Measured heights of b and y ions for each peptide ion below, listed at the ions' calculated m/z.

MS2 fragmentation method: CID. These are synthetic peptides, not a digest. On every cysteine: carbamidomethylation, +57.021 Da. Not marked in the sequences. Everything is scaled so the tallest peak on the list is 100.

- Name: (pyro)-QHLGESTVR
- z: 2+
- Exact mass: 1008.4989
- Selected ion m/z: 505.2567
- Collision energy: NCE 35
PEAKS
175.1190(4) (y1)
249.0982(74) (b2)
274.1874(3) (y2)
362.1823(37) (b3)
375.2350(7) (y3)
419.2037(13) (b4)
449.7407(2) (y8^2+)
462.2671(50) (y4)
548.2463(31) (b5)
591.3097(16) (y5)
635.2784(3) (b6)
648.3311(100) (y6)
761.4152(48) (y7)
835.3945(1) (b8)
$$$$

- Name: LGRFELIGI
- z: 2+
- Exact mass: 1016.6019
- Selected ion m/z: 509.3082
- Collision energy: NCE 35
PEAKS
171.1128(4) (b2)
189.1234(32) (y2)
302.2074(11) (y3)
327.2139(2) (b3)
358.7081(4) (b6^2+)
415.2915(31) (y4)
424.2554(1) (y7^2+)
443.7609(42) (b8^2+)
452.7662(7) (y8^2+)
474.2823(2) (b4)
603.3250(9) (b5)
716.4090(32) (b6)
829.4930(100) (b7)
886.5145(20) (b8)
904.5251(2) (y8)
$$$$

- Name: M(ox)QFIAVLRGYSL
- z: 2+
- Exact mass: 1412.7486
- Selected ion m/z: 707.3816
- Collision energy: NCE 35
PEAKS
219.1339(9) (y2)
276.1013(19) (b2)
382.1973(3) (y3)
404.2398(1) (y7^2+)
423.1697(49) (b3)
439.2187(6) (y4)
488.2758(9) (b8^2+)
496.3004(1) (y9^2+)
516.7866(15) (b9^2+)
536.2537(44) (b4)
569.8346(3) (y10^2+)
595.3198(64) (y5)
598.3182(37) (b10^2+)
607.2908(25) (b5)
633.8639(22) (y11^2+)
641.8343(48) (b11^2+)
807.4723(38) (y7)
819.4433(25) (b7)
878.5094(100) (y8)
975.5444(42) (b8)
991.5935(56) (y9)
1032.5659(7) (b9)
1138.6619(40) (y10)
1195.6293(28) (b10)
$$$$

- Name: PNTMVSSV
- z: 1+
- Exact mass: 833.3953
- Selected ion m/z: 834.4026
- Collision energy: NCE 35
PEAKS
313.1506(35) (b3)
391.2187(2) (y4)
444.1911(40) (b4)
522.2592(3) (y5)
543.2595(100) (b5)
623.3069(9) (y6)
630.2916(35) (b6)
717.3236(32) (b7)
737.3498(2) (y7)
$$$$

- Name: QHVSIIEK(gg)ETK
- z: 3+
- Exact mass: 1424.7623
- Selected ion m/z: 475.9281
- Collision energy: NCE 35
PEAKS
147.1128(8) (y1)
226.6162(1) (b4^2+)
248.1605(62) (y2)
266.1248(2) (b2)
310.1741(16) (y4^2+)
339.7003(5) (b6^2+)
365.1932(36) (b3)
374.6954(23) (y5^2+)
377.2031(23) (y3)
404.2216(4) (b7^2+)
431.2375(58) (y6^2+)
487.7795(8) (y7^2+)
525.2905(6) (b8^2+)
531.2955(39) (y8^2+)
565.3093(19) (b5)
580.8297(62) (y9^2+)
589.8118(17) (b9^2+)
619.3409(60) (y4)
640.3357(17) (b10^2+)
649.3591(4) (y10^2+)
678.3933(9) (b6)
748.3835(100) (y5)
807.4359(5) (b7)
861.4677(12) (y6)
$$$$

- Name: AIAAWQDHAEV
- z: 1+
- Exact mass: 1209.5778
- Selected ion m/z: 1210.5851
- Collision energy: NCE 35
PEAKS
455.2249(6) (y4)
513.2820(1) (b5)
570.2518(6) (y5)
641.3406(3) (b6)
698.3104(3) (y6)
756.3675(6) (b7)
884.3897(14) (y7)
893.4265(42) (b8)
955.4268(13) (y8)
964.4636(76) (b9)
1026.4640(15) (y9)
1093.5061(100) (b10)
$$$$

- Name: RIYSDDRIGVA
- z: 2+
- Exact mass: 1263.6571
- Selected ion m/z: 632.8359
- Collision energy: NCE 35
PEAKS
270.1924(3) (b2)
359.2289(1) (y4)
416.7116(3) (y8^2+)
433.2558(4) (b3)
453.7250(19) (b7^2+)
498.2433(6) (y9^2+)
510.2671(3) (b8^2+)
515.3300(100) (y5)
520.2878(7) (b4)
538.7778(13) (b9^2+)
588.3120(25) (b10^2+)
635.3148(6) (b5)
745.3839(3) (y7)
750.3417(54) (b6)
832.4159(5) (y8)
906.4428(1) (b7)
995.4792(13) (y9)
1108.5634(14) (y10)
$$$$

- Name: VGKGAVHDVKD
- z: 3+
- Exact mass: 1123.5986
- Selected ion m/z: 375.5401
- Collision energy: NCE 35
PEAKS
134.0448(6) (y1)
157.0972(3) (b2)
262.1397(5) (y2)
285.1921(2) (b3)
307.1506(16) (y5^2+)
325.1927(16) (b7^2+)
342.2136(15) (b4)
356.6848(100) (y6^2+)
361.2082(19) (y3)
382.7061(15) (b8^2+)
413.2507(2) (b5)
420.7141(17) (y8^2+)
432.2403(9) (b9^2+)
476.2351(16) (y4)
484.7616(17) (y9^2+)
496.2878(19) (b10^2+)
512.3191(8) (b6)
513.2723(59) (y10^2+)
613.2940(3) (y5)
764.4050(3) (b8)
840.4210(2) (y8)
863.4734(3) (b9)
$$$$